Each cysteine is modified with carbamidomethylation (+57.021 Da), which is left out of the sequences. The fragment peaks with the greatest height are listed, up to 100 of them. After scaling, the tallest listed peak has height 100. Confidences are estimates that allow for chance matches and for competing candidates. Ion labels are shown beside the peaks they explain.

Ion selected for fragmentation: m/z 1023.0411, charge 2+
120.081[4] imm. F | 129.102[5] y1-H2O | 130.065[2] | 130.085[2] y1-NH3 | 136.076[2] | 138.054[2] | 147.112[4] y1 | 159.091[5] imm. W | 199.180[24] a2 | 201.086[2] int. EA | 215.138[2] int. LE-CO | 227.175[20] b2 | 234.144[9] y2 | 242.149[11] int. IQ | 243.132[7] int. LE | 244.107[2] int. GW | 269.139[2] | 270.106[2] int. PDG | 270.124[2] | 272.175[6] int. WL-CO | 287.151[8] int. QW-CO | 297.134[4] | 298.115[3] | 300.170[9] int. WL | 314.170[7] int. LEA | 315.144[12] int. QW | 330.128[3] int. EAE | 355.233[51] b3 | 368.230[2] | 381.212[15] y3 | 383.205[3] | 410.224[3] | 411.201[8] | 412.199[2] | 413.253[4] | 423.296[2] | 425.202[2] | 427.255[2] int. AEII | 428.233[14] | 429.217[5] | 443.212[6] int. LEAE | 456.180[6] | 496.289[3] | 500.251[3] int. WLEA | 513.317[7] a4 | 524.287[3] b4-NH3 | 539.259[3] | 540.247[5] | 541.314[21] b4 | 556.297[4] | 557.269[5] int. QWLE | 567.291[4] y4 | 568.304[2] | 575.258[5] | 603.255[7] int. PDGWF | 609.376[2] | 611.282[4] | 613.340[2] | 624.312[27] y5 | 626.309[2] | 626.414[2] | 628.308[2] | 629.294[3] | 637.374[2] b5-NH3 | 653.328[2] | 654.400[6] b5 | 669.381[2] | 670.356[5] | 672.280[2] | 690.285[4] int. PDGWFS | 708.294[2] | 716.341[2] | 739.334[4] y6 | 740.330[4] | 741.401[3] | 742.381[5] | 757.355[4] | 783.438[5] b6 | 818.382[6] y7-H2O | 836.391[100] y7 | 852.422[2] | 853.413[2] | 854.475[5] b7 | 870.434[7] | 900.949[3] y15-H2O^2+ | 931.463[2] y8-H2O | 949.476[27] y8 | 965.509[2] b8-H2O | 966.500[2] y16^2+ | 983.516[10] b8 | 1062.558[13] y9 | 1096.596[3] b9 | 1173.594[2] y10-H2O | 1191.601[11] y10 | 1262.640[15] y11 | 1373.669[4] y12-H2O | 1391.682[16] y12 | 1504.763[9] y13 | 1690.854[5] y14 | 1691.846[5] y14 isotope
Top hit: IIQWLEAEIIPDGWFSK [0.99]
Theoretical neutral mass: 2044.0670 Da
Precursor mass error: +0.3 ppm
Bond coverage: 16 of 16
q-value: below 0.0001
Measured neutral mass: 2044.068 Da

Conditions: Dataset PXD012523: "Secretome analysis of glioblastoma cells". organism=Homo sapiens. Recorded for this sample: strain: LN308 glioblastoma cell line; material: conditioned medium (secretome); medium: serum-free DMEM; extract: ethanol-precipitated proteins, tryptic digest. Digest: trypsin. Which instrument and fragmentation? Q Exactive and HCD.